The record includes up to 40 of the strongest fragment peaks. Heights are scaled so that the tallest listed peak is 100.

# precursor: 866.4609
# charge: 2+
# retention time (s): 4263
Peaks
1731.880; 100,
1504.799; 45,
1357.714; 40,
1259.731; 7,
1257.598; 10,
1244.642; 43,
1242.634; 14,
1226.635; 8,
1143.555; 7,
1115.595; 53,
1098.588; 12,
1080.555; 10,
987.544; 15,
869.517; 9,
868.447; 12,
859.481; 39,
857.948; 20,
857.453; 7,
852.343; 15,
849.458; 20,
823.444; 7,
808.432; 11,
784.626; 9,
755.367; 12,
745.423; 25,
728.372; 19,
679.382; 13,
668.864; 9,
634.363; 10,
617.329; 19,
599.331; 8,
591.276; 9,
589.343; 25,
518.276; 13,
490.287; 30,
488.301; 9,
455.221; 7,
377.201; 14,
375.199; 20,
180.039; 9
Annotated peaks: 377.20 -> y3 +ETK; 490.29 -> y4 +L; 589.34 -> y5 +V; 859.48 -> y7 +NK(fo); 987.54 -> y8 +Q; 1115.60 -> y9 +Q; 1244.64 -> y10 +E; 1357.71 -> y11 +L; 679.38 -> y11²⁺; 1504.80 -> y12 +F; 375.20 -> b3 +VQF; 617.33 -> b5 +LE; 1143.56 -> b9; 1242.63 -> b10 +V; 1098.59 -> y9-NH3; 1226.64 -> y10-H2O; 808.43 -> y13-NH3²⁺; 728.37 -> b6-NH3; 857.45 -> parent-H2O²⁺; 857.95 -> parent-NH3²⁺
Plausible peptides: {"VQFLEQQNK(fo)VLETK": "high, 90%"}
Molecular formula: C77H126N20O25; Theoretical neutral mass: 1730.9203 Da; Explained intensity: 59%; From protein: Keratin, type II cytoskeletal 4 (KRT4, P19013); Protein positions: 155-168; Organism: Homo sapiens; Neutral mass: 1730.907 Da

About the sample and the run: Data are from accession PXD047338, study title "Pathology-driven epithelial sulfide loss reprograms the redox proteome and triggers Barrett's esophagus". Organism of origin: Homo sapiens. Recorded for this sample: material: esophageal biopsy. Proteins were proteolysed with trypsin. For these measurements the instrument was timsTOF Pro 2.